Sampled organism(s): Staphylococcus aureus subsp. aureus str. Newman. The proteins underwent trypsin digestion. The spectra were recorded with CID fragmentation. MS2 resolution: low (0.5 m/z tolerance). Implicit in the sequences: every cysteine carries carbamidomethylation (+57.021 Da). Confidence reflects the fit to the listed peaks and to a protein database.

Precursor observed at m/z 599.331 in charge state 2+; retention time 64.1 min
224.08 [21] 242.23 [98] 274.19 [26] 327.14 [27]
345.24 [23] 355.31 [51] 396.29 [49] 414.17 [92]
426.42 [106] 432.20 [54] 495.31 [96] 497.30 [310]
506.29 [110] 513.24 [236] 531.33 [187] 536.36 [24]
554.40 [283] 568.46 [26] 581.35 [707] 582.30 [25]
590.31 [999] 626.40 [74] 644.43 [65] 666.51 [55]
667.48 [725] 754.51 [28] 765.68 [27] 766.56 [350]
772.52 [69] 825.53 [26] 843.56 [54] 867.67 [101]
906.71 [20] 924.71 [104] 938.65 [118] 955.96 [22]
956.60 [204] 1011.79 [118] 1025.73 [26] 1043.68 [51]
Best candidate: ADSGTVIQAISK(+8)
Reliability: confident
Formula: C44[13C]6H88N12[15N]2O19
Calculated mass: 1196.6492 Da
Explained intensity: 76%
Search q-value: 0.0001
Protein match: Transketolase (tkt, P66962)
Observed mass: 1196.647 Da
Peaks accounted for:
224.08 [21](?) 242.23 [98](y2) 274.19 [26](b3) 327.14 [27](?)
345.24 [23](?) 355.31 [51](y3) 396.29 [49](?) 414.17 [92](b5-H2O)
426.42 [106](y4) 432.20 [54](b5) 495.31 [96](?) 497.30 [310](?)
506.29 [110](y10²⁺) 513.24 [236](b6-H2O) 531.33 [187](b6) 536.36 [24](y5-H2O)
554.40 [283](y5) 568.46 [26](?) 581.35 [707](?) 582.30 [25](?)
590.31 [999](precursor-H2O²⁺) 626.40 [74](b7-H2O) 644.43 [65](b7) 666.51 [55](?)
667.48 [725](y6) 754.51 [28](b8-H2O) 765.68 [27](?) 766.56 [350](y7)
772.52 [69](b8) 825.53 [26](b9-H2O) 843.56 [54](b9) 867.67 [101](y8)
906.71 [20](y9-H2O) 924.71 [104](y9) 938.65 [118](b10-H2O) 955.96 [22](?)
956.60 [204](b10) 1011.79 [118](y10) 1025.73 [26](b11-H2O) 1043.68 [51](b11)